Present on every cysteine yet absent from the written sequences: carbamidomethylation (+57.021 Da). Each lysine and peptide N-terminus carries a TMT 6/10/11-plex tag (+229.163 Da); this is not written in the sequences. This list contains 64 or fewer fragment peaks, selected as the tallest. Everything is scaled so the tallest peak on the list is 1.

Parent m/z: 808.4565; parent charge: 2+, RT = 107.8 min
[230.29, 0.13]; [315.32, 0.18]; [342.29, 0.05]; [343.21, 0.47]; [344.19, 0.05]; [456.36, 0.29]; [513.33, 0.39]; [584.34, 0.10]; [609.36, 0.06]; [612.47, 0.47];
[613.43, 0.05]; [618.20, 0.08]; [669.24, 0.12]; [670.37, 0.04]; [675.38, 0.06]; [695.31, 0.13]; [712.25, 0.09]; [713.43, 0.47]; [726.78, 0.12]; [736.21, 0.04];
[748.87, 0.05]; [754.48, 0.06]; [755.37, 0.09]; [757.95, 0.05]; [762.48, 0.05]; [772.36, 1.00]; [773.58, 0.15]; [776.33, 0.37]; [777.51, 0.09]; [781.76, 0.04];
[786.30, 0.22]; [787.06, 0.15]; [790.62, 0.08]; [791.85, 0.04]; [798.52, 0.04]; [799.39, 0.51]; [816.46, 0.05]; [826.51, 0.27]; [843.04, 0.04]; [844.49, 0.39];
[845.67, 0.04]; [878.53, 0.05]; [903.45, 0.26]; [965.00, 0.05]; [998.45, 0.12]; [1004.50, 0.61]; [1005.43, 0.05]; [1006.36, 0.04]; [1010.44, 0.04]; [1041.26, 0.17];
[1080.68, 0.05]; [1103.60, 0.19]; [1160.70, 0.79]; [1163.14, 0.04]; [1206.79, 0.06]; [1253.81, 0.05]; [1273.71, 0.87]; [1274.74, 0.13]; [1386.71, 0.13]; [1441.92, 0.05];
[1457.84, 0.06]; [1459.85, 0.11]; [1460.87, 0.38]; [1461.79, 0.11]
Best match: ILGVTMPGPGTTSR - 0.99
Modifications: only the fixed ones; Precursor error: +1.1 ppm; Matched intensity: 69%; Cleavages seen: 10 of 13; Residues whose order the peaks leave open: P9-T11, T12-S13
Peak identities:
a1: 315.32
b1: 343.21
b2: 456.36
b3: 513.33
a4: 584.34
b4: 612.47
b4 M+1: 613.43
y6: 618.20
y7: 675.38
b5: 713.43
y8-H2O: 754.48
y8-NH3: 755.37
y8: 772.36
precursor-H2O 2+: 799.39
a6: 816.46
b6-H2O: 826.51
b6: 844.49
b6 M+1: 845.67
y9: 903.45
y10: 1004.50
y10 M+1: 1005.43
y11: 1103.60
y12: 1160.70
b11: 1253.81
y13: 1273.71
y13 M+1: 1274.74
b13: 1441.92

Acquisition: Biological source: Paratrimastix pyriformis. Sample details: material: cells; tmt channels: differential centrifugation subcellular fractions (LOPIT). Proteins were subjected to digestion with trypsin. The peptide ions were fragmented by CID; the mass spectrometer was Orbitrap Fusion. MS2 resolution: low (0.5 m/z tolerance).